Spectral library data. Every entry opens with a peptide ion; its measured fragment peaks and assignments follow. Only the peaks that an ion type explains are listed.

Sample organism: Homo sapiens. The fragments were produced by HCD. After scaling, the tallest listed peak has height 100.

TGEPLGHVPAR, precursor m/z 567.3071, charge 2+
131.081	10	a2
143.118	4	LG-CO internal
159.076	36	b2
171.113	7	LG internal
175.119	28	y1
183.149	30	PL-CO internal
187.071	17	GE internal
195.087	7	GH internal
199.108	4	EP-CO internal
211.144	8	PL internal
227.102	11	EP internal
260.124	4	a3
268.165	4	PLG internal
270.108	5	b3-H2O
284.124	6	GEP internal
288.118	16	b3
290.172	8	y5^2
294.156	6	GHV internal
318.682	21	y6^2
326.181	9	y3-NH3
343.208	57	y3
375.223	16	y7^2
385.173	5	b4
405.223	10	PLGH internal
423.749	96	y8^2
442.276	32	y4
479.265	17	y9-H2O^2
488.267	5	y9^2
504.292	12	PLGHV internal
516.783	4	y10^2
555.273	4	b6
558.303	5	prec-H2O^2
579.334	30	y5
636.356	86	y6
664.342	4	a7
692.338	8	b7
749.439	31	y7
791.403	5	b8
846.492	100	y8
How sure: high